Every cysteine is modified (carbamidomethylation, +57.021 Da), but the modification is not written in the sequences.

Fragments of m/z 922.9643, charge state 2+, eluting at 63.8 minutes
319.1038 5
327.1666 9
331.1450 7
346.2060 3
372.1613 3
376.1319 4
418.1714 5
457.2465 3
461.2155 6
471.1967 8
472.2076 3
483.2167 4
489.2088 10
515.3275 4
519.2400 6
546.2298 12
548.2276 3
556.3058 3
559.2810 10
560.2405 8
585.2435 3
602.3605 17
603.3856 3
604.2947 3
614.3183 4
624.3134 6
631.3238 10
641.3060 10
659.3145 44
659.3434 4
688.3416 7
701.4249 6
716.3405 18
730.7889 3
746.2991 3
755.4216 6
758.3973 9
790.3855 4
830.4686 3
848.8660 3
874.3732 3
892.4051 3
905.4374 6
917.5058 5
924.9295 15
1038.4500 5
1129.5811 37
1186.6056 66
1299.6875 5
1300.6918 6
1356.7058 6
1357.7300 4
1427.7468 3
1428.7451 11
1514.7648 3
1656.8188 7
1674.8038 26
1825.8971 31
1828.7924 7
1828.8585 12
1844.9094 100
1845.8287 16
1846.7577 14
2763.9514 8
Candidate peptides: {"AVCSAGLGPDSEVSNIIR": "very strong, 99%"}
Mods: only the fixed ones | Monoisotopic mass: 1843.9098 Da | Precursor mass error: +2.3 ppm | Share of listed intensity explained: 64% | Bonds covered: 12 of 17 | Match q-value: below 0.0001 | Observed mass: 1843.914 Da
Peak labels: 319.1038 -> int(CSA), 331.1450 -> b3, 418.1714 -> b4, 461.2155 -> a5, 471.1967 -> b5-H2O, 489.2088 -> b5, 515.3275 -> y4, 546.2298 -> b6, 602.3605 -> y5, 631.3238 -> a7, 641.3060 -> b7-H2O, 659.3145 -> b7, 688.3416 -> a8, 701.4249 -> y6, 716.3405 -> b8, 830.4686 -> y7, 917.5058 -> y8, 1129.5811 -> y10, 1186.6056 -> y11, 1299.6875 -> y12, 1300.6918 -> y12 iso1, 1356.7058 -> y13, 1427.7468 -> y14, 1514.7648 -> y15, 1656.8188 -> y16-H2O, 1674.8038 -> y16, 1844.9094 -> p

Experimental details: Protease for the digest: trypsin. Mass spectrometer used: timsTOF Pro.